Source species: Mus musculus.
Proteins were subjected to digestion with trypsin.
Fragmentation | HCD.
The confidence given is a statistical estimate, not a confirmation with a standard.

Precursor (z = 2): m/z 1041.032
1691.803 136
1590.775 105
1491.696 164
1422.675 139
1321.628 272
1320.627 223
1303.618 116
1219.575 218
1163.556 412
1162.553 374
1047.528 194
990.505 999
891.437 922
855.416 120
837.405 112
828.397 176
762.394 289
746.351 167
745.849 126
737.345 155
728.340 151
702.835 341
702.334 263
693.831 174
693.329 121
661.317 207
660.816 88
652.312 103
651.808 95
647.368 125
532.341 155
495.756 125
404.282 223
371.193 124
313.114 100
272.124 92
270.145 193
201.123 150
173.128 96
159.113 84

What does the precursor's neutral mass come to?
2080.049 Da [(m/z − 1.00728) × 2].

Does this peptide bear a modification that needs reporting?
Yes. Present: a TMTpro tag on the N-terminus.

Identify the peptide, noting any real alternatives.
[TMTpro]-VQDDEVGDGTTSVTVLAA (prob. 99%)

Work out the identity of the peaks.
173.13 is int VT-CO; 201.12 is int VT; 272.12 is int VGD; 404.28 is b_1; 532.34 is b_2; 647.37 is b_3; 762.39 is b_4; 891.44 is b_5; 990.51 is b_6; 1047.53 is b_7; 1162.55 is b_8; 1163.56 is b_8 iso1; 1219.58 is b_9; 1320.63 is b_10; 1321.63 is b_10 iso1; 1691.80 is b_14-NH3

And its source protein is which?
T-complex protein 1 subunit beta (Cct2, P80314), residues 90 to 107.

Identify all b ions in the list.
b1, b2, b3, b4, b5, b6, b7, b8, b9 and b10.

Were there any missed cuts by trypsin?
Missed sites: 0.

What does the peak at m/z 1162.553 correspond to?
For m/z 1162.553, the assignment is b_8: the first 8 residues (VQDDEVGD), charge 1+.